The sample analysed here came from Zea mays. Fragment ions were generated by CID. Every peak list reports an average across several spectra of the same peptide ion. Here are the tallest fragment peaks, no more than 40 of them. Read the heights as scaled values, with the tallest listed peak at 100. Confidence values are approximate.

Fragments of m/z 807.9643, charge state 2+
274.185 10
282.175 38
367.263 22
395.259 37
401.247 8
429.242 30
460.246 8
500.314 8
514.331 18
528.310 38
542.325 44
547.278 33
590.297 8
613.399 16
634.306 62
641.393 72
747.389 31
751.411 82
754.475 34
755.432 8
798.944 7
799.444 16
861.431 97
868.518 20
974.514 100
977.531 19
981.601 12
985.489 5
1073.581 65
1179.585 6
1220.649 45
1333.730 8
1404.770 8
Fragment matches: 274.185 = y2 | 460.246 = y4 | 547.278 = y5 | 634.306 = y6 | 747.389 = y7 | 861.431 = y8 | 974.514 = y9 | 1073.581 = y10 | 1220.649 = y11 | 1333.730 = y12 | 1404.770 = y13 | 751.411 = y14++ | 282.175 = b3 | 395.259 = b4 | 542.325 = b5 | 641.393 = b6 | 754.475 = b7 | 868.518 = b8 | 981.601 = b9 | 367.263 = a4 | 514.331 = a5 | 613.399 = a6 | 798.944 = prec-H2O++ | 799.444 = prec-NH3++ | 429.242 = int(PALF) | 528.310 = int(PALFV)
Proposed sequence: IPALFVINISSGEVR 99%
PTMs: none; Elemental formula: C74H123N19O21; Calculated mass: 1613.9141 Da; Bond coverage: 12 of 14; Order taken from the database: G12-E13, V14-R15